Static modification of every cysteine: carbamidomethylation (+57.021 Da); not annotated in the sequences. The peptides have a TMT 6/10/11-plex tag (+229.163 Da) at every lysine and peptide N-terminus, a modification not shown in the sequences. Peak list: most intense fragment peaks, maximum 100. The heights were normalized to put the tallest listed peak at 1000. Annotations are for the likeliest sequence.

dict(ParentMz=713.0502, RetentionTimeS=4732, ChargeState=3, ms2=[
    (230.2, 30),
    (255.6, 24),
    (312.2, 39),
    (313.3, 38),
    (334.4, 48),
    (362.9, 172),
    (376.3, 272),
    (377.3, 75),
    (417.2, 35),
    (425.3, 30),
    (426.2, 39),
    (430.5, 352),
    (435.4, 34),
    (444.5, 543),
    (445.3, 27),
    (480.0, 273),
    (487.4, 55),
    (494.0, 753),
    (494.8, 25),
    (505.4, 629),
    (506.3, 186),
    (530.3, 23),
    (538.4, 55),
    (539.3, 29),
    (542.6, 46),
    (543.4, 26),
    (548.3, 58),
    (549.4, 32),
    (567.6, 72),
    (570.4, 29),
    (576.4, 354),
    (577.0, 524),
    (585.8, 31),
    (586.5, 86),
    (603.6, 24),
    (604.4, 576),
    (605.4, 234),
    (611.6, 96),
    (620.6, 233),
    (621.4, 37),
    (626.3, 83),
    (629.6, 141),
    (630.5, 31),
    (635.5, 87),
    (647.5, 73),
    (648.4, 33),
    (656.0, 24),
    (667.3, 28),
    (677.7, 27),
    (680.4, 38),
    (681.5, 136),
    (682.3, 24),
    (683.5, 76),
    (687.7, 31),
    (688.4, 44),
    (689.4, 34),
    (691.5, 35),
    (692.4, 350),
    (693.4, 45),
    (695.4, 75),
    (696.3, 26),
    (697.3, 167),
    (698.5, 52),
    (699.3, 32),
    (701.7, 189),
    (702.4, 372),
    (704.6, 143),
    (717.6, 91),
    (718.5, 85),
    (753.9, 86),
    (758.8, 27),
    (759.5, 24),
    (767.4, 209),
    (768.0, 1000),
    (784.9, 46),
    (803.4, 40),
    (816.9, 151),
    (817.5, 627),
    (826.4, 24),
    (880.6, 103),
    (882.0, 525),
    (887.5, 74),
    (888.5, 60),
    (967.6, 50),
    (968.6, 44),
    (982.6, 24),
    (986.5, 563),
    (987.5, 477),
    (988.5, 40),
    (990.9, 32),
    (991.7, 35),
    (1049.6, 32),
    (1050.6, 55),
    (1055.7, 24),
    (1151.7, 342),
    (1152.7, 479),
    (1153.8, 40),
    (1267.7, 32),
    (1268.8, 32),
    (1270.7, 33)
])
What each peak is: 362.9 is b5²⁺, 376.3 is y1, 377.3 is y1 M+1, 444.5 is b6²⁺, 487.4 is y2-H2O, 494.0 is b7²⁺, 505.4 is y2, 506.3 is y2 M+1, 538.4 is b3, 576.4 is y8²⁺, 585.8 is b9²⁺, 604.4 is y3, 605.4 is y3 M+1, 626.3 is y9²⁺, 629.6 is b10²⁺, 667.3 is b4, 717.6 is y4, 767.4 is b12²⁺, 816.9 is b13²⁺, 880.6 is y5, 887.5 is b6, 967.6 is y6, 986.5 is b7, 1151.7 is y8
ID: NGHEGYVPSSYLVEK
Estimated confidence: 0.99
Modifications: only the fixed ones | Formula: C91[13C]8H151N21[15N]2O29 | Precursor error: +1.4 ppm | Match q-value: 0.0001 | Taxon: Homo sapiens | Neutral mass: 2136.129 Da

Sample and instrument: Material from Homo sapiens was analysed. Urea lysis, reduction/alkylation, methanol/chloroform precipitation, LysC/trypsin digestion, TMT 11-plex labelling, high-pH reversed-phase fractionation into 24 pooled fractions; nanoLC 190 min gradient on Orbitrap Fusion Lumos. Sample conditions: run type: fraction series; strain: Jurkat; material: cells; health: T-cell acute lymphoblastic leukemia cell line; time: 4 hours; tmt channels: vehicle (DMSO) x3, ALV1 1 µM, ALV2 1 µM; fraction: 8. The peptides come from proteins digested with trypsin. Mass spectrometer Orbitrap Fusion Lumos, fragmentation CID. The fragment scans are low resolution (about ±0.5 m/z).